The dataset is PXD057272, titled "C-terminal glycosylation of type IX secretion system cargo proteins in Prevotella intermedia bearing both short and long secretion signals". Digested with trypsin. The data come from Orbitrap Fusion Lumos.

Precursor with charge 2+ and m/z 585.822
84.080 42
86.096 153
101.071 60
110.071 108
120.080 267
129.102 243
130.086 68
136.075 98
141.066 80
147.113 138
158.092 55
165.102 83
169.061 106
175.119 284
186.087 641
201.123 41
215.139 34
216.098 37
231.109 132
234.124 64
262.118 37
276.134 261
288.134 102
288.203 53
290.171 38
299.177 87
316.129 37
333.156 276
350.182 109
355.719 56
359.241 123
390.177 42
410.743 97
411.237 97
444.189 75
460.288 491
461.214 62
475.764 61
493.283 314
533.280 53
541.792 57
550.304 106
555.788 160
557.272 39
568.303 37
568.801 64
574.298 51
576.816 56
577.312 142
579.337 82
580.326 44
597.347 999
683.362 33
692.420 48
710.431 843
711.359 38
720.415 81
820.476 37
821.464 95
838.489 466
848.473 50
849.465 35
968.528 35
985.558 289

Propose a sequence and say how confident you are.
ANFQLHTAIR, 99%

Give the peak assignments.
y5 at 597.347, y6 at 710.431, b2 at 186.087, y4 at 460.288, y7 at 838.489, y8^2+ at 493.283, y8 at 985.558, y1 at 175.119, b3 at 333.156, immonium F at 120.080, int FQ at 276.134, immonium L/I at 86.096, parent-NH3^2+ at 577.312, y3 at 359.241, immonium H at 110.071, y9^2+ at 550.304, b2-NH3 at 169.061, y7-NH3^2+ at 411.237, y7-H2O^2+ at 410.743, y7-NH3 at 821.464, y5^2+ at 299.177, y5-H2O at 579.337, b4-NH3 at 444.189, int NF-CO at 234.124, b4 at 461.214, immonium Q at 101.071, y9-NH3^2+ at 541.792, y6^2+ at 355.719, parent-H2O^2+ at 576.816, a2 at 158.092, y2 at 288.203, b5 at 574.298, y6-H2O at 692.420, y5-NH3 at 580.326, int NFQ at 390.177, b5-NH3 at 557.272, y5-H2O^2+ at 290.171, b6 at 711.359, int NF at 262.118, y7-H2O at 820.476, b3-NH3 at 316.129, y8-NH3 at 968.528, a6 at 683.362